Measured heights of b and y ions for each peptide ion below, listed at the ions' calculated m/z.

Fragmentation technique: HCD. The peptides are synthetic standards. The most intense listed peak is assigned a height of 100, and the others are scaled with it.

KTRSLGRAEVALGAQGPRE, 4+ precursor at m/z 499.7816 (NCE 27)
769.942 (3)[b(15)++]  714.353 (14)[y(7)]  705.912 (44)[b(14)++]  670.394 (76)[b(13)++]  657.331 (5)[y(6)]
641.883 (28)[b(12)++]  623.341 (5)[y(18)+++]  617.022 (2)[b(18)+++]  586.294 (28)[y(5)]  585.341 (58)[b(11)++]
549.823 (4)[b(10)++]  532.637 (3)[b(16)+++]  513.630 (2)[b(15)+++]  500.288 (58)[b(9)++]  499.275 (100)[y(10)++]
470.944 (9)[b(14)+++]  458.236 (58)[y(4)]  447.265 (14)[b(13)+++]  428.258 (5)[b(12)+++]  414.222 (2)[y(8)++]
401.214 (13)[y(3)]  390.563 (8)[b(11)+++]  366.884 (2)[b(10)+++]  357.680 (2)[y(7)++]  329.169 (4)[y(6)++]
304.162 (1)[y(2)]  293.651 (9)[y(5)++]  229.622 (5)[y(4)++]  201.111 (2)[y(3)++]  148.060 (20)[y(1)]

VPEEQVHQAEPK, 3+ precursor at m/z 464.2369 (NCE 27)
1065.532 (3)[y(9)]  936.490 (3)[y(8)]  819.400 (1)[b(7)]  808.431 (4)[y(7)]  709.363 (10)[y(6)]
646.318 (100)[y(11)++]  597.791 (28)[y(10)++]  583.272 (5)[b(5)]  574.273 (7)[b(10)++]  572.304 (10)[y(5)]
533.270 (12)[y(9)++]  509.751 (2)[b(9)++]  474.233 (2)[b(8)++]  468.749 (1)[y(8)++]  444.245 (2)[y(4)]
404.719 (1)[y(7)++]  373.208 (1)[y(3)]  355.185 (4)[y(6)++]  244.166 (47)[y(2)]  197.128 (5)[b(2)]
147.113 (6)[y(1)]

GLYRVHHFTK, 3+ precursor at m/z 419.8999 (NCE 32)
863.464 (10)[b(7)]  726.405 (100)[b(6)]  600.835 (3)[y(9)++]  589.346 (17)[b(5)]  556.293 (37)[b(9)++]
544.293 (71)[y(8)++]  532.288 (27)[y(4)]  505.770 (14)[b(8)++]  490.277 (30)[b(4)]  462.762 (3)[y(7)++]
432.235 (43)[b(7)++]  395.229 (34)[y(3)]  363.706 (9)[b(6)++]  335.177 (4)[y(5)++]  266.648 (50)[y(4)++]
248.160 (37)[y(2)]  171.113 (11)[b(2)]  147.113 (39)[y(1)]

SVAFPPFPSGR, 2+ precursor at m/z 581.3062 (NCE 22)
975.505 (10)[y(9)]  904.468 (6)[y(8)]  757.399 (100)[y(7)]  746.387 (2)[b(7)]  660.346 (13)[y(6)]
563.294 (1)[y(5)]  502.266 (4)[b(5)]  488.256 (1)[y(9)++]  452.737 (13)[y(8)++]  416.225 (3)[y(4)]
405.213 (22)[b(4)]  379.203 (97)[y(7)++]  330.677 (1)[y(6)++]  258.145 (38)[b(3)]  187.108 (11)[b(2)]
175.119 (1)[y(1)]

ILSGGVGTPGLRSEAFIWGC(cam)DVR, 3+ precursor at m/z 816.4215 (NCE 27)
1167.587 (7)[y(22)++]  1123.535 (1)[y(9)]  1111.045 (100)[y(21)++]  1087.539 (2)[b(21)++]  1067.529 (20)[y(20)++]
1052.498 (1)[y(8)]  1039.018 (11)[y(19)++]  1030.025 (1)[b(20)++]  1010.507 (8)[y(18)++]  960.973 (49)[y(17)++]
932.462 (6)[y(16)++]  905.430 (3)[y(7)]  881.938 (25)[y(15)++]  833.412 (1)[y(14)++]  828.459 (1)[b(17)++]
804.901 (1)[y(13)++]  792.346 (9)[y(6)]  771.917 (1)[b(16)++]  748.359 (1)[y(12)++]  698.383 (1)[b(15)++]
685.388 (1)[b(8)]  662.865 (1)[b(14)++]  606.266 (6)[y(5)]  549.245 (1)[y(4)]  527.319 (4)[b(6)]
453.219 (1)[y(7)++]  428.250 (2)[b(5)]  396.677 (2)[y(6)++]  371.229 (1)[b(4)]  314.207 (6)[b(3)]
274.187 (17)[y(2)]  227.175 (31)[b(2)]  175.119 (2)[y(1)]

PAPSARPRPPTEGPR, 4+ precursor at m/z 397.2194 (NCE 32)
753.389 (2)[y(7)]  660.860 (1)[y(12)++]  657.849 (1)[b(13)++]  656.336 (1)[y(6)]  503.775 (3)[y(9)++]
496.939 (76)[y(14)+++]  473.260 (100)[y(13)+++]  458.236 (2)[y(4)]  440.909 (3)[y(12)+++]  377.198 (2)[y(7)++]
343.198 (1)[b(10)+++]  329.193 (4)[y(3)]  272.172 (1)[y(2)]  175.119 (4)[y(1)]  169.097 (6)[b(2)]

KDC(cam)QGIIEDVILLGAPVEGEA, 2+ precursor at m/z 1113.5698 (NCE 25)
1625.857 (1)[b(15)]  1554.820 (1)[b(14)]  1497.798 (7)[b(13)]  1411.731 (1)[y(14)]  1384.714 (8)[b(12)]
1282.689 (1)[y(13)]  1271.630 (13)[b(11)]  1167.662 (1)[y(12)]  1158.546 (9)[b(10)]  1069.046 (3)[b(20)++]
1068.594 (5)[y(11)]  1059.478 (3)[b(9)]  1004.525 (1)[b(19)++]  976.014 (2)[b(18)++]  955.509 (18)[y(10)]
944.451 (4)[b(8)]  911.493 (2)[b(17)++]  861.958 (1)[b(16)++]  842.425 (24)[y(9)]  815.408 (8)[b(7)]
813.432 (4)[b(15)++]  777.913 (6)[b(14)++]  749.403 (2)[b(13)++]  729.341 (43)[y(8)]  702.324 (8)[b(6)]
692.861 (3)[b(12)++]  672.320 (12)[y(7)]  636.319 (3)[b(11)++]  601.283 (100)[y(6)]  589.240 (1)[b(5)]
579.777 (1)[b(10)++]  532.218 (1)[b(4)]  504.230 (1)[y(5)]  405.162 (7)[y(4)]  404.160 (1)[b(3)]
276.119 (1)[y(3)]  244.129 (1)[b(2)]  219.098 (1)[y(2)]

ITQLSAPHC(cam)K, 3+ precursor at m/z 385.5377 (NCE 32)
940.467 (1)[y(8)]  812.408 (40)[y(7)]  699.324 (56)[y(6)]  612.292 (17)[y(5)]  541.255 (100)[y(4)]
444.202 (33)[y(3)]  424.735 (10)[b(8)++]  406.708 (3)[y(7)++]  350.166 (4)[y(6)++]  343.198 (6)[b(3)]
307.143 (61)[y(2)]  306.650 (4)[y(5)++]  271.131 (24)[y(4)++]  222.605 (2)[y(3)++]  215.139 (15)[b(2)]
147.113 (20)[y(1)]

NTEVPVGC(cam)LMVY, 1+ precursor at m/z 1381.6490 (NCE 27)
1200.575 (23)[b(11)]  1101.507 (22)[b(10)]  970.466 (21)[b(9)]  938.447 (100)[y(8)]  857.382 (12)[b(8)]
444.209 (13)[b(4)]  345.140 (15)[b(3)]  216.098 (10)[b(2)]

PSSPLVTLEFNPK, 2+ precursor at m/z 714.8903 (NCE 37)
1331.721 (15)[y(12)]  1244.688 (11)[y(11)]  1157.656 (40)[y(10)]  1060.604 (24)[y(9)]  947.520 (73)[y(8)]
924.504 (1)[b(9)]  848.451 (90)[y(7)]  747.404 (33)[y(6)]  682.377 (3)[b(7)]  634.320 (33)[y(5)]
581.329 (7)[b(6)]  579.332 (4)[y(10)++]  505.277 (50)[y(4)]  482.261 (16)[b(5)]  369.177 (10)[b(4)]
358.208 (45)[y(3)]  272.124 (30)[b(3)]  244.166 (100)[y(2)]  185.092 (58)[b(2)]  147.113 (15)[y(1)]

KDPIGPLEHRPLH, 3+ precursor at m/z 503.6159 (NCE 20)
1055.574 (1)[y(9)]  998.553 (1)[y(8)]  901.500 (1)[y(7)]  850.467 (2)[b(8)]  788.416 (1)[y(6)]
721.424 (1)[b(7)]  690.873 (47)[y(12)++]  677.385 (11)[b(12)++]  659.374 (3)[y(5)]  633.359 (100)[y(11)++]
584.833 (2)[y(10)++]  572.317 (3)[b(10)++]  528.291 (9)[y(9)++]  522.315 (2)[y(4)]  511.287 (1)[b(5)]
499.780 (2)[y(8)++]  494.267 (4)[b(9)++]  454.266 (1)[b(4)]  451.254 (1)[y(7)++]  394.712 (1)[y(6)++]
366.214 (2)[y(3)]  330.190 (9)[y(5)++]  304.674 (1)[b(6)++]  244.129 (19)[b(2)]  156.077 (7)[y(1)]

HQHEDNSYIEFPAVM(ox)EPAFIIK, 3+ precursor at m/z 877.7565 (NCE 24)
1568.676 (2)[b(13)]  1507.786 (5)[y(13)]  1400.587 (27)[b(11)]  1378.744 (10)[y(12)]  1253.518 (19)[b(10)]
1243.078 (3)[b(21)++]  1231.676 (68)[y(11)]  1186.536 (3)[b(20)++]  1134.623 (10)[y(10)]  1129.994 (3)[b(19)++]
1124.476 (8)[b(9)]  1063.586 (10)[y(9)]  1056.460 (1)[b(18)++]  1011.391 (15)[b(8)]  972.415 (2)[b(16)++]
964.517 (20)[y(8)]  907.894 (6)[b(15)++]  848.328 (3)[b(7)]  834.376 (6)[b(14)++]  817.482 (5)[y(7)]
784.842 (12)[b(13)++]  761.296 (2)[b(6)]  754.397 (1)[y(13)++]  749.323 (9)[b(12)++]  700.797 (48)[b(11)++]
689.876 (26)[y(12)++]  688.439 (12)[y(6)]  647.253 (2)[b(5)]  627.263 (100)[b(10)++]  616.341 (88)[y(11)++]
562.741 (22)[b(9)++]  532.296 (3)[y(9)++]  532.226 (2)[b(4)]  520.349 (1)[y(4)]  506.199 (24)[b(8)++]
424.668 (6)[b(7)++]  373.281 (2)[y(3)]  266.125 (1)[b(2)]  260.197 (7)[y(2)]  147.113 (6)[y(1)]

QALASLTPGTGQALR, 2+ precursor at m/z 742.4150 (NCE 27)
1355.764 (1)[y(14)]  1284.727 (9)[y(13)]  1171.643 (22)[y(12)]  1100.606 (30)[y(11)]  1013.574 (17)[y(10)]
900.490 (48)[y(9)]  799.442 (100)[y(8)]  702.389 (4)[y(7)]  685.388 (7)[b(7)]  645.368 (2)[y(6)]
642.867 (1)[y(13)++]  584.340 (6)[b(6)]  544.320 (2)[y(5)]  487.299 (1)[y(4)]  471.256 (5)[b(5)]
450.749 (2)[y(9)++]  400.225 (4)[y(8)++]  384.224 (10)[b(4)]  359.240 (1)[y(3)]  313.187 (22)[b(3)]
288.203 (1)[y(2)]  200.103 (13)[b(2)]  175.119 (2)[y(1)]

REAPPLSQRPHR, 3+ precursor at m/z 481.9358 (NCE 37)
990.559 (8)[y(8)]  879.468 (6)[b(8)]  751.410 (8)[b(7)]  664.378 (19)[b(6)]  644.349 (34)[y(11)++]
635.344 (44)[b(11)++]  579.828 (27)[y(10)++]  544.310 (21)[y(9)++]  518.288 (12)[b(9)++]  495.783 (15)[y(8)++]
454.241 (37)[b(4)]  409.231 (42)[y(3)]  357.188 (99)[b(3)]  286.151 (15)[b(2)]  276.150 (11)[b(5)++]
227.624 (36)[b(4)++]  175.119 (100)[y(1)]